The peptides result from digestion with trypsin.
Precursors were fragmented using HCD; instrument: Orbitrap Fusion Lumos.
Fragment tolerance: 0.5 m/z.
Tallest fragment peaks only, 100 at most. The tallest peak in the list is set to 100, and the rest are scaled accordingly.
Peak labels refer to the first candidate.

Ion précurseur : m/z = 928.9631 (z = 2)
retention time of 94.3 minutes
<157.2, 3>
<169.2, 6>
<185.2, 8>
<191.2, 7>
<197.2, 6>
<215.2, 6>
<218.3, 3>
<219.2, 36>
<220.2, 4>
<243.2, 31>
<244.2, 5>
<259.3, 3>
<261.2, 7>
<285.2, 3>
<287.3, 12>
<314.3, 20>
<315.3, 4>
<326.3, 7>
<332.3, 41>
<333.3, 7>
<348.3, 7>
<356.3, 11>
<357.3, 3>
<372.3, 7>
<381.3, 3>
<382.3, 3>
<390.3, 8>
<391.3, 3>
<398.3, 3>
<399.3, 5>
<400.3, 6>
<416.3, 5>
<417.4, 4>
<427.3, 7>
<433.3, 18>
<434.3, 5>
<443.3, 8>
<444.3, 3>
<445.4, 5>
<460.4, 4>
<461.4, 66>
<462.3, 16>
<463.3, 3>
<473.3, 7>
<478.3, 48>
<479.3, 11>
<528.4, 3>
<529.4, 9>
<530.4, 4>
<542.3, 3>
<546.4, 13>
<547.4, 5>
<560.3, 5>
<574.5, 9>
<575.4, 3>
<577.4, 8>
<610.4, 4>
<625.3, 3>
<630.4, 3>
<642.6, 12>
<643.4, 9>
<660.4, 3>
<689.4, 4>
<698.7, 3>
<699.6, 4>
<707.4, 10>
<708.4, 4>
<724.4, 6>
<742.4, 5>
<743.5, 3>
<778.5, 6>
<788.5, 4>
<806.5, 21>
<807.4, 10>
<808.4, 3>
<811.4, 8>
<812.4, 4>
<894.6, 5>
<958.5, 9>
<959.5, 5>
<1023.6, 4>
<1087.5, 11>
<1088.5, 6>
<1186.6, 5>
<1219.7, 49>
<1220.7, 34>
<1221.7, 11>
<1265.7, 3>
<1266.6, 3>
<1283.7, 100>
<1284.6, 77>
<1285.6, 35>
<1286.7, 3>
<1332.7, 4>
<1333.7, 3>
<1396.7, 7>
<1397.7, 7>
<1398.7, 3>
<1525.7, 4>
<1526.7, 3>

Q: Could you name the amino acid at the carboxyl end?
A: The residue is lysine (K).

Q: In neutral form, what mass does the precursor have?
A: In daltons, 1855.912, from (m/z − 1.00728) × 2.

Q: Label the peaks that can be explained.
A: 218.3 y2 +AK, 381.3 y3 +M[+31.9898], 478.3 y4 +P, 577.4 y5 +V, 724.4 y6 +M[+15.9949], 811.4 y7 +S, 958.5 y8 +F, 1087.5 y9 +E, 1186.6 y10 +V, 1283.7 y11 +P, 642.6 y11++, 1396.7 y12 +I, 1525.7 y13 +E, 219.2 b2 +FA, 332.3 b3 +L, 461.4 b4 +E, 574.5 b5 +I, 460.4 y4-H2O, 560.3 y5-NH3, 707.4 y6-NH3, 1265.7 y11-H2O, 314.3 b3-H2O, 443.3 b4-H2O, 191.2 a2, 433.3 a4, 546.4 a5, 742.4 a7, 462.3 b4 13C, 479.3 y4 13C, 575.4 b5 13C, 708.4 y6-NH3 13C, 812.4 y7 13C, 959.5 y8 13C, 1088.5 y9 13C, 1284.6 y11 13C, 1397.7 y12 13C, 1526.7 y13 13C

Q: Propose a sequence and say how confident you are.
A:
#1 FALEIPVEFSM[+15.9949]VPM[+31.9898]AK: probable, 90%

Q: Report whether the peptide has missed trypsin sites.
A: No missed cleavages.

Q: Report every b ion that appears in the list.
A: b2, b3, b4 and b5.

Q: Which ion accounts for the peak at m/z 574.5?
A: The annotation at m/z 574.5 is b5, which stands for the first 5 residues (FALEI), charge 1+.

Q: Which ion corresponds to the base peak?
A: m/z 1283.7 is identified as y11, representing the last 11 residues (PVEFSMVPMAK), charge 1+.